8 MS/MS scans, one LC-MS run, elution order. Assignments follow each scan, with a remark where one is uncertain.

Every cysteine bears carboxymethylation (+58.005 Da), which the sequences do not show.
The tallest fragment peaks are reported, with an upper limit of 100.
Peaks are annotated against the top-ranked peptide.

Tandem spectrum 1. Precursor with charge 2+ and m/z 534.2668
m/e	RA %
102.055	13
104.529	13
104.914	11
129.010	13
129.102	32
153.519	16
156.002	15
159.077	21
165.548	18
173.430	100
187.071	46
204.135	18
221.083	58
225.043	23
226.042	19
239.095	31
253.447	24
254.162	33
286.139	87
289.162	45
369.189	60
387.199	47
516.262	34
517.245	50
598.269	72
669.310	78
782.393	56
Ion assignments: no ion series assigned
Possible sequences: no reliable match

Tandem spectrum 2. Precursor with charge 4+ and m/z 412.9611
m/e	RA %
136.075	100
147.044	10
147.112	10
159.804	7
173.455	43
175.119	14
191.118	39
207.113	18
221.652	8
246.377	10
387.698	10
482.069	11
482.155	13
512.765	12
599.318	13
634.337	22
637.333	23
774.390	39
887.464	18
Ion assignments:
- 175.119: y1 +R
- 637.333: y5
- 774.390: y6 +H
- 387.698: y6++
- 887.464: y7 +I
- 512.765: y8++ +H
- 634.337: y11++ +ATA
- 207.113: a2
- 136.075: immonium Y
Possible sequences:
#1 YAFATAHIHGEIYR	90%
Share of listed intensity explained: 61%
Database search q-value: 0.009

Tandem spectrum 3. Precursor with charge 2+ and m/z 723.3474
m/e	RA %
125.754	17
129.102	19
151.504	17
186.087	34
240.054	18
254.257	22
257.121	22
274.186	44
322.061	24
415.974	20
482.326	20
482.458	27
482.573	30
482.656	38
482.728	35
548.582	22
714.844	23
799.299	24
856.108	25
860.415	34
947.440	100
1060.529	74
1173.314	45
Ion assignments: no ion series assigned
Possible sequences: unidentified

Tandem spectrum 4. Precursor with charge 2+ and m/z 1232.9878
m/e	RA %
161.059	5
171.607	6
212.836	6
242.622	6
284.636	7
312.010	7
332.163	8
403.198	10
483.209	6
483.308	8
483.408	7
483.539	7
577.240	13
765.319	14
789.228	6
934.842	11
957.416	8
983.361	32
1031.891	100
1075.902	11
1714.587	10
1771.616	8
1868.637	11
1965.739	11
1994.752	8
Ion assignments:
- 577.240: y5
- 765.319: y7 +ST
- 1714.587: y16
- 1771.616: y17 +G
- 934.842: y18++ +P
- 1965.739: y19 +P
- 983.361: y19++
- 1031.891: y20++ +P
- 403.198: b4
- 332.163: internal PFS
Possible sequences:
#1 APFSPPPGPPCCSGSSDSTPGCSR	90%
Share of listed intensity explained: 67%
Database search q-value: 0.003

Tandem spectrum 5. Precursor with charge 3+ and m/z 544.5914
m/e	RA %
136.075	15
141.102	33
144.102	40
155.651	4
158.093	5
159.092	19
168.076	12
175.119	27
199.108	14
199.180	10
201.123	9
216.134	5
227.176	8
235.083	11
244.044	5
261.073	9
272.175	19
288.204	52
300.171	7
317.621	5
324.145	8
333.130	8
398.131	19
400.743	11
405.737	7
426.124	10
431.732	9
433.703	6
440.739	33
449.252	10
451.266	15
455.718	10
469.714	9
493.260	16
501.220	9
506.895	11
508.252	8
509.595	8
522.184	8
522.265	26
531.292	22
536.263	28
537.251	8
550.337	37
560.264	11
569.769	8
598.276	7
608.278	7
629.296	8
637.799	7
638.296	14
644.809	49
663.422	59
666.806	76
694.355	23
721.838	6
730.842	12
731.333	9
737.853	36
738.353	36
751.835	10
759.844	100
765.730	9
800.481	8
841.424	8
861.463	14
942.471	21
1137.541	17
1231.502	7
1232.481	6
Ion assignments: no ion series assigned
Possible sequences: unidentified

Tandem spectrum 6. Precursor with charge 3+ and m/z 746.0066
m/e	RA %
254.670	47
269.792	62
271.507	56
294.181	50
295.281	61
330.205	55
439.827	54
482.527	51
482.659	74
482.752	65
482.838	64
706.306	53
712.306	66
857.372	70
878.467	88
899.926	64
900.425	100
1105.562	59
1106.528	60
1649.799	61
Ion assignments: no ion series assigned
Possible sequences: unknown

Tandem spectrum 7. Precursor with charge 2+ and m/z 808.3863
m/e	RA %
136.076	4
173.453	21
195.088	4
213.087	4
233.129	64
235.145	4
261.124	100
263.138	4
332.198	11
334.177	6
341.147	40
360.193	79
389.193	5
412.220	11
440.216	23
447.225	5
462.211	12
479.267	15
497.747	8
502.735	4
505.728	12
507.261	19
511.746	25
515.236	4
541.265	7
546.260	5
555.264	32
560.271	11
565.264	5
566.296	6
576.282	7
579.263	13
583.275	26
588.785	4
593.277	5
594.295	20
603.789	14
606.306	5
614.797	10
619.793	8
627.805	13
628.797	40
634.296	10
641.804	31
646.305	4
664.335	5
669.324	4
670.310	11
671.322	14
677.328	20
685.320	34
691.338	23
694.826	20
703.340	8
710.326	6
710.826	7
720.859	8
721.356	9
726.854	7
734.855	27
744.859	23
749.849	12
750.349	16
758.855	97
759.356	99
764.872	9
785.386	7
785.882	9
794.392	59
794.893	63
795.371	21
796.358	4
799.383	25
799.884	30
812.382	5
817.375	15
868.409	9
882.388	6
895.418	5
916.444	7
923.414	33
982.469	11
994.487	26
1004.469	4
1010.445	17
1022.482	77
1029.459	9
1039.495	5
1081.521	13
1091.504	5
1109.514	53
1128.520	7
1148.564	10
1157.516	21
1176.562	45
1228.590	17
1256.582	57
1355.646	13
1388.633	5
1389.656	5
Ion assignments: no ion series assigned
Possible sequences: not identified

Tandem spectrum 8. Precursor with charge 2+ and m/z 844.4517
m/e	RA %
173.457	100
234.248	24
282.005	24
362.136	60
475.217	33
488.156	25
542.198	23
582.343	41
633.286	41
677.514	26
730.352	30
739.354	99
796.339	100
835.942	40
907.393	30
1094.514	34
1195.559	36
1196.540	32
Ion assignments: no ion series assigned
Possible sequences: no peptide assigned

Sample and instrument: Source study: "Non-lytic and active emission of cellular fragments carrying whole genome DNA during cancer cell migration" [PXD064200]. This one is from Mus musculus. Peptides were generated by digestion with trypsin. Instrument: Orbitrap Fusion.